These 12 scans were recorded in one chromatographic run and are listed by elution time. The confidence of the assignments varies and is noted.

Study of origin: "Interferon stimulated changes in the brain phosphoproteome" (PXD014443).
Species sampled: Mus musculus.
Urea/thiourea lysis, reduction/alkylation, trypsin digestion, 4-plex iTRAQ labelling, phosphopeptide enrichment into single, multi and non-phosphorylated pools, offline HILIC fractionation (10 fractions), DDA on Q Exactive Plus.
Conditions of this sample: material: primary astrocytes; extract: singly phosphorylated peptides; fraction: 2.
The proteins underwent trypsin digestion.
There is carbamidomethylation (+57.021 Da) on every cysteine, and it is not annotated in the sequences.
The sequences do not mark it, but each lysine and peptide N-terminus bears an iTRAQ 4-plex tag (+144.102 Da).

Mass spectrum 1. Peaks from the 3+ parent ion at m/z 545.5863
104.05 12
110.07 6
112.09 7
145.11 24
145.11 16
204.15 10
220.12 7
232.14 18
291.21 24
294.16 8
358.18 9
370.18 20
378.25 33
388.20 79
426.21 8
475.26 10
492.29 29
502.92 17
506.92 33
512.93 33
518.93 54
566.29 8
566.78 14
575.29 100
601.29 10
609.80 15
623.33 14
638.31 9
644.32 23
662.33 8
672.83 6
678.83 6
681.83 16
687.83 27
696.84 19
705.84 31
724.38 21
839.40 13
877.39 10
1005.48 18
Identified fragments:
| m/z | ion |
|---|---|
| 291.21 | y1 +K |
| 378.25 | y2 +S |
| 492.29 | y3 +N |
| 623.33 | y4 +M |
| 724.38 | y5 +T |
| 839.40 | y6 +D |
| 575.29 | y9^2+ +PGR |
| 232.14 | b1 +S |
| 475.26 | y3-NH3 |
| 566.29 | y9-H2O^2+ |
| 566.78 | y9-NH3^2+ |
| 609.80 | y10-H3PO4^2+ |
| 388.20 | b3-H3PO4 |
| 204.15 | a1 |
| 512.93 | parent-H3PO4^3+ |
| 426.21 | internal PGRD |
| 104.05 | imm(M) |
| 112.09 | imm(R-NH3) |
| 145.11 | cleaved tag |
Proposed sequence: SSS[Phospho]PGRDTMNSK, probability 0.95

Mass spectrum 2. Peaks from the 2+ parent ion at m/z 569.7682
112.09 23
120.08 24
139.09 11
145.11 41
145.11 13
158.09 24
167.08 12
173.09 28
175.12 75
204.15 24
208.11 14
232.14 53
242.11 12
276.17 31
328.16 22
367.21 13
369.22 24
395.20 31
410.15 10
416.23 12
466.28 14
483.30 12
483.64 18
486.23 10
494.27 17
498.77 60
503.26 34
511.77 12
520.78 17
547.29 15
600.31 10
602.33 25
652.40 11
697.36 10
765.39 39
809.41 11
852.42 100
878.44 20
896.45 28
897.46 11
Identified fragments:
| m/z | ion |
|---|---|
| 175.12 | y1 +R |
| 276.17 | y2 +T |
| 232.14 | b1 +S |
| 395.20 | b2 +Y |
| 494.27 | b3 +V |
| 158.09 | y1-NH3 |
| 547.29 | y5-H3PO4 |
| 809.41 | y7-H3PO4 |
| 765.39 | b6-H3PO4 |
| 204.15 | a1 |
| 367.21 | a2 |
| 466.28 | a3 |
| 520.78 | parent-H3PO4^2+ |
| 112.09 | imm(R-NH3) |
| 145.11 | cleaved tag |
Proposed sequence: SYVTTS[Phospho]TR, probability 0.80 or SYVTT[Phospho]STR, probability 0.10 or SYVT[Phospho]TSTR, probability 0.05
Too few site-determining ions to place the modification firmly.

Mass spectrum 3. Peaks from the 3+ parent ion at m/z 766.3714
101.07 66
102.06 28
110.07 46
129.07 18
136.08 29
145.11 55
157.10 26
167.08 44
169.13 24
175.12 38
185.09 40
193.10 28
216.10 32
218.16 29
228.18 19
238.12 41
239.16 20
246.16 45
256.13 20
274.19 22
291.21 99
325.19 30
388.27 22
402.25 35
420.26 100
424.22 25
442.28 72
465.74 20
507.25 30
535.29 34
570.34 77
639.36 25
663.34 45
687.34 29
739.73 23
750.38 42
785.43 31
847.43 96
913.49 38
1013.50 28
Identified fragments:
| m/z | ion |
|---|---|
| 291.21 | y1 +K |
| 420.26 | y2 +E |
| 535.29 | y3 +D |
| 663.34 | y5 +GA |
| 750.38 | y6 +S |
| 847.43 | y7 +P |
| 424.22 | y7^2+ |
| 246.16 | b1 +T |
| 442.28 | b3 +PV |
| 570.34 | b4 +Q |
| 785.43 | b6 +SQ |
| 913.49 | b7 +Q |
| 274.19 | y1-NH3 |
| 402.25 | y2-H2O |
| 465.74 | y8-H3PO4^2+ |
| 639.36 | b5-H2O |
| 218.16 | a1 |
| 129.07 | internal GA |
| 157.10 | internal PS-CO |
| 167.08 | internal PS-H2O |
| 185.09 | internal PS |
| 216.10 | internal QS |
| 238.12 | internal PSA-H2O |
| 256.13 | internal PSA |
| 325.19 | internal PVQ |
| 101.07 | imm(Q) |
| 102.06 | imm(E) |
| 145.11 | cleaved tag |
Proposed sequence: TPVQSQQPSATT[Phospho]PSGADEK, probability 0.60 or TPVQSQQPS[Phospho]ATTPSGADEK, probability 0.25 or TPVQSQQPSAT[Phospho]TPSGADEK, probability 0.10
Too few site-determining ions to place the modification firmly.

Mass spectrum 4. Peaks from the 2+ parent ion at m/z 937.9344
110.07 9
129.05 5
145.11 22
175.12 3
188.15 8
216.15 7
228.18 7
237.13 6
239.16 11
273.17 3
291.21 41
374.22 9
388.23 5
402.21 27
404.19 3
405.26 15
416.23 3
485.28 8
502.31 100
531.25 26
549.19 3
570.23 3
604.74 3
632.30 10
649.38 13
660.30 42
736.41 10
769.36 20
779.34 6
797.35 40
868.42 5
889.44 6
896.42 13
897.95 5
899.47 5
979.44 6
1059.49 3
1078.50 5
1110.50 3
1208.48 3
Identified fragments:
| m/z | ion |
|---|---|
| 291.21 | y1 +K |
| 405.26 | y2 +N |
| 502.31 | y3 +P |
| 649.38 | y4 +F |
| 736.41 | y5 +S |
| 979.44 | y6 +Y[Phospho] |
| 1078.50 | y7 +V |
| 216.15 | b1 +A |
| 273.17 | b2 +G |
| 402.21 | b3 +E |
| 531.25 | b4 +E |
| 660.30 | b5 +E |
| 797.35 | b6 +H |
| 896.42 | b7 +V |
| 570.23 | b8^2+ +Y[Phospho] |
| 388.23 | y2-NH3 |
| 485.28 | y3-NH3 |
| 779.34 | b6-H2O |
| 1208.48 | b9-H2O |
| 604.74 | b9-H2O^2+ |
| 188.15 | a1 |
| 374.22 | a3 |
| 632.30 | a5 |
| 769.36 | a6 |
| 868.42 | a7 |
| 237.13 | internal HV |
| 110.07 | imm(H) |
| 145.11 | cleaved tag |
Proposed sequence: AGEEEHVY[Phospho]SFPNK, probability 0.98

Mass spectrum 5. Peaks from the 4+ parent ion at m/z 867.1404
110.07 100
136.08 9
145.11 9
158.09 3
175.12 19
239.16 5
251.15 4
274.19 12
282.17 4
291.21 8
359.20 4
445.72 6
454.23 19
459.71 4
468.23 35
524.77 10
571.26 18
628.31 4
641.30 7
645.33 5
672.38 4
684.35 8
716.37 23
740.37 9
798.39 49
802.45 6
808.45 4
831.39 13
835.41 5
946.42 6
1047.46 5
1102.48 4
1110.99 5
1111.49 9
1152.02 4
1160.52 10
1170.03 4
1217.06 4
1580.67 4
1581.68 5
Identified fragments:
| m/z | ion |
|---|---|
| 175.12 | y1 +R |
| 274.19 | y2 +V |
| 645.33 | y5 +NQE |
| 716.37 | y6 +A |
| 831.39 | y7 +D |
| 946.42 | y8 +D |
| 1047.46 | y9 +T |
| 1580.67 | y14 |
| 282.17 | b1 +H |
| 571.26 | b4 +SSD |
| 684.35 | b5 +I |
| 798.39 | b6 +N |
| 468.23 | b7^2+ +H |
| 524.77 | b8^2+ +L |
| 158.09 | y1-NH3 |
| 628.31 | y5-NH3 |
| 1110.99 | y20-H3PO4^2+ |
| 1160.52 | y21-H3PO4^2+ |
| 1217.06 | y22-H3PO4^2+ |
| 459.71 | b7-NH3^2+ |
| 251.15 | internal HL |
| 110.07 | imm(H) |
| 136.08 | imm(Y) |
| 145.11 | cleaved tag |
| 1111.49 | y20-H3PO4^2+ M+1 |
| 1581.68 | y14 M+1 |
Proposed sequence: HSSDINHLVTQGRES[Phospho]PEGSYTDDANQEVR, probability 0.85 or HSSDINHLVT[Phospho]QGRESPEGSYTDDANQEVR, probability 0.10
Too few site-determining ions to place the modification firmly.

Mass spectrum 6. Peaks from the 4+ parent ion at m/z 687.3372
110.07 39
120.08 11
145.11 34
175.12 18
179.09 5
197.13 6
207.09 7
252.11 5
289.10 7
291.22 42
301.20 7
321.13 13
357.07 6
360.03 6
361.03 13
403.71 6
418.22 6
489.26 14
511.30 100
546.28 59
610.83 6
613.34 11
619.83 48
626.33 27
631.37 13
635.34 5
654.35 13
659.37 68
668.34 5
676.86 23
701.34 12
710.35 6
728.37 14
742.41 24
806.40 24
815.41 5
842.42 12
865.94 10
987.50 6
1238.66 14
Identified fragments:
| m/z | ion |
|---|---|
| 291.22 | y1 +K |
| 511.30 | y3 +GY |
| 418.22 | b2 +LC |
| 489.26 | b3 +A |
| 546.28 | b4 +G |
| 659.37 | b5 +I |
| 806.40 | b6 +M[Oxidation] |
| 610.83 | y8-NH3^2+ |
| 742.41 | b6-CH4SO |
| 631.37 | a5 |
| 252.11 | internal HN |
| 289.10 | internal CAG |
| 613.34 | internal PKQD |
| 110.07 | imm(H) |
| 145.11 | cleaved tag |
Proposed sequence: LCAGIM[Oxidation]ITAS[Phospho]HNPKQDNGYK, probability 0.55 or LCAGIM[Oxidation]IT[Phospho]ASHNPKQDNGYK, probability 0.30 or none of these, probability 0.15
Too few site-determining ions to place the modification firmly.

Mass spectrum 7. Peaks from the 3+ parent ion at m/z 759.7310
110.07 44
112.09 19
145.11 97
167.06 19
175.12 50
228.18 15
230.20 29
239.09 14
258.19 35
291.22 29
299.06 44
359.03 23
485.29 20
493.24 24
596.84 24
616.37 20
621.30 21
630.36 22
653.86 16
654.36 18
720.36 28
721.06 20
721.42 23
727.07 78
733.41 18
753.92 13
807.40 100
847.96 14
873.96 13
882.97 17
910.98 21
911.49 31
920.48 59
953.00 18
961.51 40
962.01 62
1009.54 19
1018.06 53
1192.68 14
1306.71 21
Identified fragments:
| m/z | ion |
|---|---|
| 175.12 | y1 +R |
| 493.24 | y5 |
| 621.30 | y6 +Q |
| 720.36 | y7 +V |
| 807.40 | y8 +S |
| 920.48 | y9 +L |
| 1192.68 | y10 +K |
| 596.84 | y10^2+ |
| 653.86 | y11^2+ +N |
| 753.92 | y13^2+ +SL |
| 847.96 | y15^2+ +TS |
| 258.19 | b1 +L |
| 910.98 | y17-H3PO4^2+ |
| 961.51 | y18-H3PO4^2+ |
| 485.29 | b4-H3PO4 |
| 630.36 | b10-H3PO4^2+ |
| 230.20 | a1 |
| 727.07 | parent-H3PO4^3+ |
| 112.09 | imm(R-NH3) |
| 145.11 | cleaved tag |
| 654.36 | y11^2+ M+1 |
| 911.49 | y17-H3PO4^2+ M+1 |
| 962.01 | y18-H3PO4^2+ M+1 |
Proposed sequence: LTGS[Phospho]TSSLNKLSVQSSGSR, probability 0.75 or LTGSTS[Phospho]SLNKLSVQSSGSR, probability 0.10 or LTGST[Phospho]SSLNKLSVQSSGSR, probability 0.05 or LT[Phospho]GSTSSLNKLSVQSSGSR, probability 0.05
Too few site-determining ions to place the modification firmly.

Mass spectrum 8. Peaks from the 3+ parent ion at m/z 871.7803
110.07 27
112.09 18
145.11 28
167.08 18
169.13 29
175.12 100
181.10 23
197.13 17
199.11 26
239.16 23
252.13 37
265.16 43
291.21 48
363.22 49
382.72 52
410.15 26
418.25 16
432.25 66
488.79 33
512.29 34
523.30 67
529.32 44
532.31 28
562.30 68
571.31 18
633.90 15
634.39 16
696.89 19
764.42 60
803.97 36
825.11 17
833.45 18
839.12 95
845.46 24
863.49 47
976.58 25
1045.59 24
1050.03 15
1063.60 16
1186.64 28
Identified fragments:
| m/z | ion |
|---|---|
| 175.12 | y1 +R |
| 529.32 | y4 +PTR |
| 265.16 | y4^2+ |
| 363.22 | y6^2+ +PV |
| 764.42 | b4 |
| 382.72 | b4^2+ |
| 863.49 | b5 +V |
| 432.25 | b5^2+ |
| 976.58 | b6 +L |
| 488.79 | b6^2+ |
| 1063.60 | b7 +S |
| 532.31 | b7^2+ |
| 696.89 | b10^2+ +ITD |
| 512.29 | y4-NH3 |
| 562.30 | y12-H3PO4^2+ |
| 1050.03 | y21-H3PO4^2+ |
| 1045.59 | b7-H2O |
| 523.30 | b7-H2O^2+ |
| 839.12 | parent-H3PO4^3+ |
| 169.13 | internal PV-CO |
| 181.10 | internal PT-H2O |
| 197.13 | internal PV |
| 199.11 | internal PT |
| 112.09 | imm(R-NH3) |
| 145.11 | cleaved tag |
Proposed sequence: KSMEVLSITDAGSGGS[Phospho]PVPTRR, probability 0.80 or KSMEVLSITDAGS[Phospho]GGSPVPTRR, probability 0.10
Too few site-determining ions to place the modification firmly.

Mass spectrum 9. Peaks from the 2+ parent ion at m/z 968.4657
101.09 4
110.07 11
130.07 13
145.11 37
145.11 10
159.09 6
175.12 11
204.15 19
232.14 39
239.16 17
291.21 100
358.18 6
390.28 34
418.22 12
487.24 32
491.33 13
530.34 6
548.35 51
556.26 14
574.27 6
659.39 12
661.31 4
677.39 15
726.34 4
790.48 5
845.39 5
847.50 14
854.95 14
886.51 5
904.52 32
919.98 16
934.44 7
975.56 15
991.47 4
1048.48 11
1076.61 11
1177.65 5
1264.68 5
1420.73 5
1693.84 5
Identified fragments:
| m/z | ion |
|---|---|
| 291.21 | y1 +K |
| 390.28 | y2 +V |
| 491.33 | y3 +T |
| 548.35 | y4 +G |
| 677.39 | y5 +E |
| 790.48 | y6 +L |
| 847.50 | y7 +G |
| 904.52 | y8 +G |
| 975.56 | y9 +A |
| 1076.61 | y10 +T |
| 1177.65 | y11 +T |
| 1264.68 | y12 +S |
| 232.14 | b1 +S |
| 418.22 | b2 +W |
| 530.34 | y4-H2O |
| 659.39 | y5-H2O |
| 886.51 | y8-H2O |
| 1420.73 | y14-H3PO4 |
| 487.24 | b3-H3PO4 |
| 574.27 | b4-H3PO4 |
| 661.31 | b5-H3PO4 |
| 934.44 | b8-H3PO4 |
| 991.47 | b9-H3PO4 |
| 1048.48 | b10-H3PO4 |
| 204.15 | a1 |
| 159.09 | imm(W) |
| 145.11 | cleaved tag |
Proposed sequence: SWS[Phospho]SSTTAGGLEGTVK, probability 0.75 or SWSS[Phospho]STTAGGLEGTVK, probability 0.20
Too few site-determining ions to place the modification firmly.

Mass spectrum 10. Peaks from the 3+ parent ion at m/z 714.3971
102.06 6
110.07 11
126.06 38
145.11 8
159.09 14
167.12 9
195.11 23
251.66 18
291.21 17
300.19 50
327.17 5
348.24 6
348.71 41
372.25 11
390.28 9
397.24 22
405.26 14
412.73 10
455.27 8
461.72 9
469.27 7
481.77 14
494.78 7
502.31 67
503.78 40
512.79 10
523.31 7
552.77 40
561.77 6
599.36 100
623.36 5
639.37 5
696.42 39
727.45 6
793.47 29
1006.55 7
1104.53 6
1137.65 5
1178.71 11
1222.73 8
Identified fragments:
| m/z | ion |
|---|---|
| 291.21 | y1 +K |
| 348.24 | y2 +G |
| 405.26 | y3 +G |
| 502.31 | y4 +P |
| 251.66 | y4^2+ |
| 599.36 | y5 +P |
| 300.19 | y5^2+ |
| 696.42 | y6 +P |
| 348.71 | y6^2+ |
| 793.47 | y7 +P |
| 397.24 | y7^2+ |
| 372.25 | b2 +AR |
| 461.72 | b8^2+ |
| 561.77 | b10^2+ +LS |
| 639.37 | b5-H3PO4 |
| 412.73 | b8-H3PO4^2+ |
| 469.27 | b9-H3PO4^2+ |
| 1104.53 | b10-H2O |
| 512.79 | b10-H3PO4^2+ |
| 552.77 | b10-H2O^2+ |
| 1137.65 | b11-H3PO4 |
| 167.12 | internal PP-CO |
| 195.11 | internal PP |
| 145.11 | cleaved tag |
Proposed sequence: ARPTS[Phospho]AGGLSLLPPPPGGK, probability 0.70 or ARPT[Phospho]SAGGLSLLPPPPGGK, probability 0.25
Too few site-determining ions to place the modification firmly.

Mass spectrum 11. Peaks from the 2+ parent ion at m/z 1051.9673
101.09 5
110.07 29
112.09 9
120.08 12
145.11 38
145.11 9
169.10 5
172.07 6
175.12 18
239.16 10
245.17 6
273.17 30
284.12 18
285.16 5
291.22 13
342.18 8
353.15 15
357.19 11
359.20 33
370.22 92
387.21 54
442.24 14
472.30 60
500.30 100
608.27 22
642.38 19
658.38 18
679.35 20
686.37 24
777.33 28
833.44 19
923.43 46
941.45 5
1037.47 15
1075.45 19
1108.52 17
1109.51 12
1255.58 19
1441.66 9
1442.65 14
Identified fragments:
| m/z | ion |
|---|---|
| 175.12 | y1 +R |
| 359.20 | y3 +PS |
| 273.17 | b1 +Q |
| 387.21 | b2 +N |
| 500.30 | b3 +L |
| 686.37 | b4 +W |
| 833.44 | b5 +F |
| 342.18 | y3-NH3 |
| 442.24 | y4-CH4SO |
| 245.17 | a1 |
| 472.30 | a3 |
| 658.38 | a4 |
| 112.09 | imm(R-NH3) |
| 120.08 | imm(F) |
| 145.11 | cleaved tag |
Proposed sequence: QNLWFANPGGS[Phospho]NSM[Oxidation]PSR, probability 0.50 or QNLWFANPGGSNS[Phospho]M[Oxidation]PSR, probability 0.40
Too few site-determining ions to place the modification firmly.

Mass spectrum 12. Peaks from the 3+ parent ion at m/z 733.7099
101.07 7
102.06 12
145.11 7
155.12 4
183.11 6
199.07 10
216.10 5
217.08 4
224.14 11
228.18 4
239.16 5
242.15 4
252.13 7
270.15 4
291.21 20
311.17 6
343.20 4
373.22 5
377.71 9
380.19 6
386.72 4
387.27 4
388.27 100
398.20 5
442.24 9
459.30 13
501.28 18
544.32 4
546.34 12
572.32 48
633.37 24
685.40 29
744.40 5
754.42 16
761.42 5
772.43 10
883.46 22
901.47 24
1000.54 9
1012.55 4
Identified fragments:
| m/z | ion |
|---|---|
| 291.21 | y1 +K |
| 388.27 | y2 +P |
| 459.30 | y3 +A |
| 546.34 | y4 +S |
| 633.37 | y5 +S |
| 761.42 | y6 +Q |
| 373.22 | b2 +VE |
| 501.28 | b3 +Q |
| 572.32 | b4 +A |
| 685.40 | b5 +L |
| 772.43 | b6 +S |
| 901.47 | b7 +E |
| 1000.54 | b8 +V |
| 744.40 | y6-NH3 |
| 754.42 | b6-H2O |
| 883.46 | b7-H2O |
| 544.32 | a4 |
| 199.07 | internal SE-H2O |
| 216.10 | internal QS |
| 217.08 | internal SE |
| 242.15 | internal LQ |
| 101.07 | imm(Q) |
| 102.06 | imm(E) |
| 145.11 | cleaved tag |
Proposed sequence: VEQALSEVAS[Phospho]SLQSSAPK, probability 0.60 or VEQALSEVASS[Phospho]LQSSAPK, probability 0.35
Too few site-determining ions to place the modification firmly.